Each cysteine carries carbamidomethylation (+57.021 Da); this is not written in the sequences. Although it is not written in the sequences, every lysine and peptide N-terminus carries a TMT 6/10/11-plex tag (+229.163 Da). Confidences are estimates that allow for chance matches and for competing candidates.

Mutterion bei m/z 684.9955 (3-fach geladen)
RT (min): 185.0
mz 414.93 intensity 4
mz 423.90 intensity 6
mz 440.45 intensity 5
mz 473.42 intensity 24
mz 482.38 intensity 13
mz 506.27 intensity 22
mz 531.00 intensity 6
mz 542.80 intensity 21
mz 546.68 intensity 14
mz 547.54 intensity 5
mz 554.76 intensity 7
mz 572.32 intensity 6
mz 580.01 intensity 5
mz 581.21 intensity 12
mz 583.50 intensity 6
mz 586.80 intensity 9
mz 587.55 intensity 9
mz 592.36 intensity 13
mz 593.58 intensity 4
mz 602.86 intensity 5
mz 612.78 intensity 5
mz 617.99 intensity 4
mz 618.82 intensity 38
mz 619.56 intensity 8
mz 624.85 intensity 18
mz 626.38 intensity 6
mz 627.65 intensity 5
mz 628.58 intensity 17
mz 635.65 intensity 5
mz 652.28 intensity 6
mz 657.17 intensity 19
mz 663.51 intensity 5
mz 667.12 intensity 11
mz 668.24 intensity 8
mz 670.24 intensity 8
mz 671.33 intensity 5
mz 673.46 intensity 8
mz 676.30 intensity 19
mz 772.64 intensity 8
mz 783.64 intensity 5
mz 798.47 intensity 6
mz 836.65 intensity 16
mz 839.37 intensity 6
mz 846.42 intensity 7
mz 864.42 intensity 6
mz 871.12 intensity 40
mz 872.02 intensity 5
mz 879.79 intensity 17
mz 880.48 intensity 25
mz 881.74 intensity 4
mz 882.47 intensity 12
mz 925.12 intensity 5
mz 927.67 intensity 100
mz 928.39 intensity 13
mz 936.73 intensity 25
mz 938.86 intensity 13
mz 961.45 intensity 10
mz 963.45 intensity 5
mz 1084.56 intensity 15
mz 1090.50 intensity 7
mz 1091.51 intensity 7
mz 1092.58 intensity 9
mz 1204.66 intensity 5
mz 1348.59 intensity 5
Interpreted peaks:
670.24: y5
798.47: y6 +Q
961.45: y7 +Y
1090.50: y8 +E
506.27: b2 +YI
864.42: b6
963.45: b7 +V
482.38: b7++
1092.58: b8 +E
546.68: b8++
628.58: b9++ +Y
836.65: b12++ +QCQ
879.79: b13++ +S
936.73: b14++ +L
652.28: y5-H2O
846.42: b6-H2O
473.42: b7-H2O++
871.12: b13-H2O++
927.67: b14-H2O++
Matches:
1. YIPSSSVEYQCQSLY (90%)
PTMs: only the fixed ones; Calculated monoisotopic mass: 2051.9713 Da; Backbone bonds with an ion: 9 of 14; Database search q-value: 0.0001; Protein: Cfh protein (Cfhr2l1, Q5FVP9); Position in protein: 290-304; Organism: Rattus norvegicus; Observed mass: 2051.965 Da; Termini: one end was not made by the enzyme; Order not fixed by the main ion series: Y1-I2, P3-S6, C11-Q12

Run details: The sample derives from Rattus norvegicus. The sample: strain: Han Wistar (RjHan:WI); time: 12 weeks on diet; diet: CDAA and CSAA animals mixed in one TMT plex. Proteins were digested with trypsin. The instrument in this experiment was Orbitrap Fusion Lumos; ions were fragmented by CID. MS2 resolution: low (0.5 m/z tolerance).